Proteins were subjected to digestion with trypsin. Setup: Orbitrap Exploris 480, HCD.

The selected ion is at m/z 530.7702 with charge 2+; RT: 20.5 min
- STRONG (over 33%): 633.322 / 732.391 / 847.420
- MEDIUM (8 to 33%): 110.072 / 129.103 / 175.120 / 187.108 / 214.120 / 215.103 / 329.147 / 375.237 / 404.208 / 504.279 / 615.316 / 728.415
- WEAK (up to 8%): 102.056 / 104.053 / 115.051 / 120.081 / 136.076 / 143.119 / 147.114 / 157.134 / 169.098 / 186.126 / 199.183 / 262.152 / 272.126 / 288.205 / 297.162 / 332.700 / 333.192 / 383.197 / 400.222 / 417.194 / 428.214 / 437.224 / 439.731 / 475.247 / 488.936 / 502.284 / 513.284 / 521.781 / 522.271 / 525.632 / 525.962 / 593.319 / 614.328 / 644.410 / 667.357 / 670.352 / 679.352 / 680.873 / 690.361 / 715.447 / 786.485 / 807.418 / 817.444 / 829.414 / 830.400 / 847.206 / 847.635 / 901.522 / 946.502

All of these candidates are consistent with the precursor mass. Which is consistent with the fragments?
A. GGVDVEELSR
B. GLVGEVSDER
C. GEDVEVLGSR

A; GGVDVEELSR. b and y ions with a match: 11 for A, 1 for B and 2 for C.

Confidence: confident, 99%
Marked peaks: {"y7": 847.420, "y5": 633.322, "y6": 732.391, "b4": 329.147, "y4": 504.279, "b3": 214.120, "y1": 175.120, "int(VD)": 215.103, "y3": 375.237, "int(VD-28)": 187.108, "y5-18": 615.316, "a5": 400.222, "y2": 262.152, "y7-18": 829.414, "a3": 186.126, "int(GVD)": 272.126, "b5": 428.214, "b2": 115.051, "E immonium": 102.056, "y7-17": 830.400}
Probably co-isolated: HGRLEVDAALDRLK/3 at m/z 531.64, with y1 147.114, b5 593.319, y5 644.410, y6 715.447, y7 786.485, b7 807.418